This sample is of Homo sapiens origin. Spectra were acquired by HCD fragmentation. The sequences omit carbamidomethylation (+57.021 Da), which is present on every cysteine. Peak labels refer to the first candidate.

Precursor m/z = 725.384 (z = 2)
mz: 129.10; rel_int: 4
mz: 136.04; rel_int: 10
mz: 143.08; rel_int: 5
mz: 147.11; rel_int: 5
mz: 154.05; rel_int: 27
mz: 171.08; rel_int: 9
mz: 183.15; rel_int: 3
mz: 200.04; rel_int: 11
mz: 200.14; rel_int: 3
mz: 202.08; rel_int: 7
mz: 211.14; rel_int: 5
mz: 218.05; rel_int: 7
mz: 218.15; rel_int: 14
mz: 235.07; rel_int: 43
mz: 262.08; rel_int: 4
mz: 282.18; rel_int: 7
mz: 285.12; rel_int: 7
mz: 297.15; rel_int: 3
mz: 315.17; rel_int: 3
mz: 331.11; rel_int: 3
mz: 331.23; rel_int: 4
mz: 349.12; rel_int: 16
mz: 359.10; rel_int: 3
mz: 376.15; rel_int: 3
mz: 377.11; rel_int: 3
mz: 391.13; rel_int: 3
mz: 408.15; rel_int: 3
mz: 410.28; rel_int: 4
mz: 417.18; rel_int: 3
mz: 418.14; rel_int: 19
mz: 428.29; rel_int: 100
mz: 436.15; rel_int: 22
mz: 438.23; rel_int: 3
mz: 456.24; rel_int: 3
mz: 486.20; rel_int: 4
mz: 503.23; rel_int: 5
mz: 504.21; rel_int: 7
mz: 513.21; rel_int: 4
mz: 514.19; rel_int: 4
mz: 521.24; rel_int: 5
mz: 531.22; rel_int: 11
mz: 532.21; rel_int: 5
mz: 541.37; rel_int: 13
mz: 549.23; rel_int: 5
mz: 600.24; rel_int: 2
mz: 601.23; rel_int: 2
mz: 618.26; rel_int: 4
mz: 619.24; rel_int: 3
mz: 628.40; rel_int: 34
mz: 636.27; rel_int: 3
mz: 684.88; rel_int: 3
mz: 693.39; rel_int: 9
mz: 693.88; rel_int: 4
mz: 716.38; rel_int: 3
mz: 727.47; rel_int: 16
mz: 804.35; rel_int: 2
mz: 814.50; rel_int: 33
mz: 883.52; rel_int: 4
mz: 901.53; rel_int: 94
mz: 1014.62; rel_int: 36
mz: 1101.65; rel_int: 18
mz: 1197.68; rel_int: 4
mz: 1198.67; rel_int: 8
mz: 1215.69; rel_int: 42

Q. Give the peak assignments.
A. 147.11 (y_1); 218.15 (y_2); 331.23 (y_3); 428.29 (y_4); 541.37 (y_5); 628.40 (y_6); 727.47 (y_7); 814.50 (y_8); 901.53 (y_9); 1014.62 (y_10); 1101.65 (y_11); 1215.69 (y_12); 235.07 (b_2); 349.12 (b_3); 436.15 (b_4); 549.23 (b_5); 636.27 (b_6); 129.10 (y_1-H2O); 200.14 (y_2-H2O); 410.28 (y_4-H2O); 883.52 (y_9-H2O); 1197.68 (y_12-H2O); 1198.67 (y_12-NH3); 171.08 (b_2-CH4SO); 285.12 (b_3-CH4SO); 331.11 (b_3-H2O); 418.14 (b_4-H2O); 531.22 (b_5-H2O); 532.21 (b_5-NH3); 618.26 (b_6-H2O); 619.24 (b_6-NH3); 804.35 (b_8-H2O); 408.15 (a_4); 521.24 (a_5); 693.39 (p-CH4SO 2+); 716.38 (p-H2O 2+); 183.15 (LP-CO internal); 202.08 (NS internal); 211.14 (LP internal); 262.08 (M[Oxidation]N internal); 282.18 (PLA internal); 297.15 (NSL-H2O internal); 315.17 (NSL internal)

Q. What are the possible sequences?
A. SM[Oxidation]NSLSSVSLPLAK, 99%

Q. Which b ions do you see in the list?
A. b2, b3, b4, b5 and b6.